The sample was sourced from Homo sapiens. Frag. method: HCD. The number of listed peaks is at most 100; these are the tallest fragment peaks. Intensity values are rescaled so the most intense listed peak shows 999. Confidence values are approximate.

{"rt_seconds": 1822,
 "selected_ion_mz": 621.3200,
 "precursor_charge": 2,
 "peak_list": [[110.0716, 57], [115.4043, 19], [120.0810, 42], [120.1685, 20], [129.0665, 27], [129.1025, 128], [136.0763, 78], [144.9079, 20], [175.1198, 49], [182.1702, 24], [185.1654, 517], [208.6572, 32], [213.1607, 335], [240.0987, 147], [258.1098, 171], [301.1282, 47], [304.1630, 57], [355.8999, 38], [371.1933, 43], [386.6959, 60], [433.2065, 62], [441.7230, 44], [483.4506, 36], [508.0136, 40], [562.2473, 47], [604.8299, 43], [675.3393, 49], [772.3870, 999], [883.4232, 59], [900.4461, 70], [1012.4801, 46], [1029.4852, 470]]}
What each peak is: 175.1198 [y1]; 304.1630 [y2]; 433.2065 [y3]; 562.2473 [y4]; 675.3393 [y5]; 772.3870 [y6]; 386.6959 [y6²⁺]; 900.4461 [y7]; 1029.4852 [y8]; 213.1607 [b2]; 883.4232 [y7-NH3]; 441.7230 [y7-H2O²⁺]; 185.1654 [a2]; 240.0987 [int. EQ-H2O]; 258.1098 [int. EQ]; 371.1933 [int. IEQ]
Plausible peptides:
* VIEQPLEEER, probability 0.90
Modifications: none | Precursor error: -3.6 ppm | Matched intensity: 82% | Residues the ladder does not order: V1-I2